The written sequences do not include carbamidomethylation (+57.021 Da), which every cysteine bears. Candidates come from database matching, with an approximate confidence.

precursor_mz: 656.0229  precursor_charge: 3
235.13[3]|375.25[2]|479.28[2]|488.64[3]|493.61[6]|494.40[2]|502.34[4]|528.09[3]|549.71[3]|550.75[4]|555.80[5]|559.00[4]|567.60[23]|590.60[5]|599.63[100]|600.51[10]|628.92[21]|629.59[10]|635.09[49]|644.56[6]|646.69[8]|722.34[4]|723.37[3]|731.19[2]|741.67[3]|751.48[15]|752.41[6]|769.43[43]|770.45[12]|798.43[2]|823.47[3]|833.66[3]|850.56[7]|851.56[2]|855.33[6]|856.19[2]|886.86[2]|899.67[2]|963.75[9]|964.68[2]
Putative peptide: EQLLREPHLQSM[+15.9949]LSLR
Match confidence: 0.99
Chemical formula: C84H144N26O26S | Calculated monoisotopic mass: 1965.0466 Da | Precursor mass error: +0.1 ppm | Matched intensity: 65% | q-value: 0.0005 | Neutral mass: 1965.047 Da | Residues the ladder does not order: E1-Q2, L4-E6, P7-H8, M12-L13, S14-R16
Fragment assignments: 375.25: y3, 635.09: y5, 722.34: y6, 850.56: y7, 963.75: y8, 599.63: y10 2+, 798.43: y13 2+, 855.33: y14 2+, 769.43: b6, 502.34: b8 2+, 559.00: b9 2+, 751.48: b6-H2O, 770.45: b6 isotope, 851.56: y7 isotope, 964.68: y8 isotope

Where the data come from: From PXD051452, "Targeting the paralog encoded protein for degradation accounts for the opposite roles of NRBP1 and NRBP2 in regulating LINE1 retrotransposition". Organism: Homo sapiens. Experimental condition: strain: MCF-7; material: cells; extract: immunoprecipitate, in-gel trypsin digest. Proteins were proteolysed with trypsin. Expect fragment mass errors of up to 0.5 m/z.